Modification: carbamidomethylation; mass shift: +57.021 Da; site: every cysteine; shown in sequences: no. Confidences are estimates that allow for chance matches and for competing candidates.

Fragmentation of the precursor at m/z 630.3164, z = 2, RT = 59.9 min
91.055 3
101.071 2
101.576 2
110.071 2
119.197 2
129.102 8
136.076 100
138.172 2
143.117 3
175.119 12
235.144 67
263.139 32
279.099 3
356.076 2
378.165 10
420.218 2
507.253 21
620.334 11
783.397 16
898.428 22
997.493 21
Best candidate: VYVDYLSASSR (99%)
Calculated mass: 1258.6194 Da
Mass error: -0.9 ppm
Bond coverage: 7 of 10
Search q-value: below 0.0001
Observed mass: 1258.618 Da
Explained peaks: {"Y immonium": 136.076, "y1+": 175.119, "a2+": 235.144, "b2+": 263.139, "int. DY": 279.099, "int. YVD": 378.165, "y4+": 420.218, "y5+": 507.253, "y6+": 620.334, "y7+": 783.397, "y8+": 898.428, "y9+": 997.493}

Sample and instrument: The sample was taken from Microbacterium sp. LEw-1055. Shotgun proteomics of the bacterium Microbacterium lemovicicum Viu22 exposed to 10 µM uranyl nitrate versus an untreated control, sampled at 30 min, 4 h and 24 h. Proteins were identified against a database derived from the strain's complete genome. Recorded for this sample: strain: Viu22. The proteins underwent trypsin digestion. The instrument was Q Exactive HF.